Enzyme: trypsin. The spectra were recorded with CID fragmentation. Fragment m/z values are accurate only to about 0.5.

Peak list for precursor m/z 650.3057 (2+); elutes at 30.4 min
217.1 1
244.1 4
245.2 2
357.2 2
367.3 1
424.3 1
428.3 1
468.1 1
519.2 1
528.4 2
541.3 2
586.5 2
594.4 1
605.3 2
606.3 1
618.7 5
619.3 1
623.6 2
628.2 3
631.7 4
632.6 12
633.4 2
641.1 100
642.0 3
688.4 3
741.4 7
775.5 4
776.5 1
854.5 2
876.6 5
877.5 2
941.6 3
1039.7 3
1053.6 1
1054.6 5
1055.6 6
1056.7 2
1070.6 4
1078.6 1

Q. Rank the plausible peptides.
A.
#1 [+57.0215]-ATESISGETYGK (high, 85%)
#2 another sequence or form (very low, 15%)

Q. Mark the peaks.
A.
741.4 y7
941.6 y9
1070.6 y10
586.5 y11^2+
541.3 b5-18
641.1 p-18^2+

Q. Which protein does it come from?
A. Alanine--tRNA ligase (alaS, O34526), residues 256 to 267.

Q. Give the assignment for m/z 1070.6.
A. m/z 1070.6 corresponds to y10, i.e. the last 10 residues (ESISGETYGK), charge 1+.

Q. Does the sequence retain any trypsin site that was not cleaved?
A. No missed cleavages.

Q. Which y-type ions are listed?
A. y7, y9, y10 and y11.